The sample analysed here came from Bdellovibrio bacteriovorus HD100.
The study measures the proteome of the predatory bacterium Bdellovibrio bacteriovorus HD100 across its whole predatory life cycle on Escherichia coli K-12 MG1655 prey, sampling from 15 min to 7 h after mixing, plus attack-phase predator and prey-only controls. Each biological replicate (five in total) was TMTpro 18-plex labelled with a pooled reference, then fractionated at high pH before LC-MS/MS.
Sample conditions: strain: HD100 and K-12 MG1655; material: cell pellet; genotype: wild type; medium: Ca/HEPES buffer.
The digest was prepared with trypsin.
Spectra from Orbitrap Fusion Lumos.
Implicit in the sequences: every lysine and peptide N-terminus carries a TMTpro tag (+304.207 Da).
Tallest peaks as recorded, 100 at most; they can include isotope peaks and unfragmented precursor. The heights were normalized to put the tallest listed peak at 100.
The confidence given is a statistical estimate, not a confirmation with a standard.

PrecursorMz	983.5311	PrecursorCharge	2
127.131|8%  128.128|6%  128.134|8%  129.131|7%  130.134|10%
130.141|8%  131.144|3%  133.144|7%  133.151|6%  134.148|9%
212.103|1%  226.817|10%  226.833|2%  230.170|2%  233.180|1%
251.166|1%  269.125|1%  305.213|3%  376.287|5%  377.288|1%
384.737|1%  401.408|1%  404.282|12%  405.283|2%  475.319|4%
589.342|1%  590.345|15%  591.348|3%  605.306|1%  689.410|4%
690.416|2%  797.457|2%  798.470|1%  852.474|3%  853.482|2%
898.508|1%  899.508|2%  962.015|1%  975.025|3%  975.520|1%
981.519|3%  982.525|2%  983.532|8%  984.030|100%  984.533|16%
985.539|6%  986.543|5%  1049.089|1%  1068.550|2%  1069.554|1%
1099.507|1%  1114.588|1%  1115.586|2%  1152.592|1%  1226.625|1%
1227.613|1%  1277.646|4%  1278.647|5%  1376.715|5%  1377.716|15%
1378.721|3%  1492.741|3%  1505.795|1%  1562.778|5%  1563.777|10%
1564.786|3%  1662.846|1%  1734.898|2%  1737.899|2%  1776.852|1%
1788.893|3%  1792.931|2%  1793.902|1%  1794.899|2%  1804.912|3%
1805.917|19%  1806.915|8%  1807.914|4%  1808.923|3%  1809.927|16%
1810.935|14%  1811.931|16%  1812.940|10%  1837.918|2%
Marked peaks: 797.457 (y7+); 898.508 (y8+); 1114.588 (y10+); 1277.646 (y11+); 1376.715 (y12+); 1562.778 (y14+); 404.282 (b1+); 475.319 (b2+); 590.345 (b3+); 689.410 (b4+); 852.474 (b5+); 981.519 (b6+); 1068.550 (b7+); 1226.625 (b9+); 376.287 (a1+); 975.025 (parent-NH3++); 983.532 (parent++); 269.125 (int. GPN); 305.213 (whole tag); 127.131 (tag reporter); 128.128 (tag reporter); 128.134 (tag reporter); 129.131 (tag reporter); 130.134 (tag reporter); 130.141 (tag reporter); 131.144 (tag reporter); 133.144 (tag reporter); 133.151 (tag reporter); 134.148 (tag reporter); 377.288 (a1+ iso1); 405.283 (b1+ iso1); 591.348 (b3+ iso1); 690.416 (b4+ iso1); 853.482 (b5+ iso1); 975.520 (parent-NH3++ iso1); 982.525 (b6+ iso1); 1069.554 (b7+ iso1); 1278.647 (y11+ iso1)
Plausible peptides:
- VADVYESTGPNIIQR (very high, 99%)
Molecular formula: C80[13C]7H141N21[15N]2O28; Monoisotopic mass: 1965.0492 Da; Error: -0.8 ppm; Bonds covered: 9 of 14; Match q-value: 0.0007; Protein's organism: Bdellovibrio bacteriovorus; Measured neutral mass: 1965.048 Da; Stretches of unproven order: P10-R15